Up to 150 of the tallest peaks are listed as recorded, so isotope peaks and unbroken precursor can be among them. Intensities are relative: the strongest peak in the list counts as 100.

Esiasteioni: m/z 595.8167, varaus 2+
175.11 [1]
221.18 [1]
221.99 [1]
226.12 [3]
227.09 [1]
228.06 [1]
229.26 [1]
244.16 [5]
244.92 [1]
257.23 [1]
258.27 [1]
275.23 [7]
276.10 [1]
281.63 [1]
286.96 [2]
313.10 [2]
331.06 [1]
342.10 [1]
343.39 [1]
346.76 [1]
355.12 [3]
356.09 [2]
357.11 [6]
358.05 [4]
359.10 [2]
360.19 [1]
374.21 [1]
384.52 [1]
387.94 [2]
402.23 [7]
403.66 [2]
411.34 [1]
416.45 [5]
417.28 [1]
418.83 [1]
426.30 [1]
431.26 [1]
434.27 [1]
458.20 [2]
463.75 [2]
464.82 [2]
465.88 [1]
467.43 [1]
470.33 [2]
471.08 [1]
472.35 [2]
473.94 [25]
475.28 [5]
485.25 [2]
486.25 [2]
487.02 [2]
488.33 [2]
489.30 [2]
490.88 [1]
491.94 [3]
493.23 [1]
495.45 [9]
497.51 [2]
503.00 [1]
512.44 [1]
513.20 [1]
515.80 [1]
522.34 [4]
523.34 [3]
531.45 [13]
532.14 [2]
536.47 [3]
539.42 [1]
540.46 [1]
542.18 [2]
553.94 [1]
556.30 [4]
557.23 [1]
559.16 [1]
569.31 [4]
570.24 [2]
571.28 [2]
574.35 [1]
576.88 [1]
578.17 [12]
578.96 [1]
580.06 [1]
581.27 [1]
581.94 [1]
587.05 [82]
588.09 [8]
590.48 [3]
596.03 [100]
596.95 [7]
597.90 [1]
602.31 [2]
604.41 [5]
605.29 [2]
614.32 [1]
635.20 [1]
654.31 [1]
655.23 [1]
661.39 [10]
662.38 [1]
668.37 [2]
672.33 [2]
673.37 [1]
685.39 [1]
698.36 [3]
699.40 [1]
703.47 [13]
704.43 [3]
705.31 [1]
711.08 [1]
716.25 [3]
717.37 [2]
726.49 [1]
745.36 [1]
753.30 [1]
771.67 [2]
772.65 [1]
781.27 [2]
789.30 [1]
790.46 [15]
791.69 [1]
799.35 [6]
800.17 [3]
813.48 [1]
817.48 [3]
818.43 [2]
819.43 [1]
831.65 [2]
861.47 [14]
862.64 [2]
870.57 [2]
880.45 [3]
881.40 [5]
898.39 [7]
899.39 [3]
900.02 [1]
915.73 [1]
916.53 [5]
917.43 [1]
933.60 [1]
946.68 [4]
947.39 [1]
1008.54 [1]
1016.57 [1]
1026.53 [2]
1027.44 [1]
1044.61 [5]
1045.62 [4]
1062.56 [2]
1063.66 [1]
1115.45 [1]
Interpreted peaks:
275.23: y2
473.94: y8 2+
475.28: y4
488.33: b4
531.45: y9 2+
569.31: b5-H2O
587.05: prec-H2O 2+
604.41: y5
605.29: y5 13C
698.36: b6-H2O
699.40: b6-H2O 13C
703.47: y6
704.43: y6 13C
716.25: b6
717.37: b6 13C
799.35: b7-H2O
800.17: b7-H2O 13C
817.48: b7
818.43: b7 13C
831.65: y7
898.39: b8-H2O
916.53: b8
917.43: b8 13C
946.68: y8
1026.53: b9-H2O
1027.44: b9-H2O 13C
Possible identities:
1. EDDKVETVKK | 0.99
PTMs: none; Elemental formula: C50H87N13O20; Order not shown by the fragments: none

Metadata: Sample conditions: organism: enrichment culture (Acetobacterium wieringae and Comamonas sp.); material: cells; medium: H2/bicarbonate minimal medium; treatment: no isoprene; time: 10 days. Proteolysis was carried out with trypsin. Note that the data were acquired on Orbitrap Fusion Lumos with HCD fragmentation. Fragments were measured at unit resolution, so match them within 0.5 m/z.